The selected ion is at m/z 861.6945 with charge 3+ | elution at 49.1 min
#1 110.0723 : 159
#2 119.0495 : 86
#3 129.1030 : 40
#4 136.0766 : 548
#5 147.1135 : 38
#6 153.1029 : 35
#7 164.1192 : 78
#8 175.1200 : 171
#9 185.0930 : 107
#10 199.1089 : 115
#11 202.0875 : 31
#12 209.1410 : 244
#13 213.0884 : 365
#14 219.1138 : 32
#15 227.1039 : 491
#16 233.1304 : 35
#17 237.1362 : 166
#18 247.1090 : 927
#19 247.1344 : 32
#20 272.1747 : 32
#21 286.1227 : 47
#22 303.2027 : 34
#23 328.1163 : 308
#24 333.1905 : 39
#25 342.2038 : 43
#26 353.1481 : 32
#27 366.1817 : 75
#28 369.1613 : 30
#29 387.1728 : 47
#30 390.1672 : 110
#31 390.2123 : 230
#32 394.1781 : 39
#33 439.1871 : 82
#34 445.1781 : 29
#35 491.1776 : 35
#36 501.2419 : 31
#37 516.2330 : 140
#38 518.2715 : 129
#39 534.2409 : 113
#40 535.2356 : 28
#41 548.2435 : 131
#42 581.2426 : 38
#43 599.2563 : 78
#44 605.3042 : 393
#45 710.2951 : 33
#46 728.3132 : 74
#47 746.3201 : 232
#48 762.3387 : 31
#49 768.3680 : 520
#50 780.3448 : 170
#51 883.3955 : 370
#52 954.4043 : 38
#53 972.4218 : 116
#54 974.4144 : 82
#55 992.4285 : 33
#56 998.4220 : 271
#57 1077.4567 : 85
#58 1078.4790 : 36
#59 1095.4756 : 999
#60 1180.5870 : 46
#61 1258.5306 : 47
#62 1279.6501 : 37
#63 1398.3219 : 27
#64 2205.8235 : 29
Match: YMFRMGTPDPEYPDDYSQGGTR
Assignment confidence: 0.90
Calculated monoisotopic mass: 2582.0842 Da
Bonds covered: 10 of 21
Taxon: Homo sapiens
Annotated peaks:
immonium Y	136.0766
y1	175.1200
internal-PD-CO	185.0930
internal-TP	199.1089
internal-PD	213.0884
internal-PE	227.1039
internal-PDD	328.1163
y3	333.1905
internal-MGTP	387.1728
internal-PEY	390.1672
y4	390.2123
internal-PDPE	439.1871
internal-YPDD	491.1776
y5-NH3	501.2419
y5	518.2715
y10^2+	548.2435
y6	605.3042
y7	768.3680
y8	883.3955
y9	998.4220
y10-H2O	1077.4567
y10	1095.4756
y11	1258.5306

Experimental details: The sample was taken from Homo sapiens. Proteins were proteolysed with trypsin. Method used for fragmentation: HCD.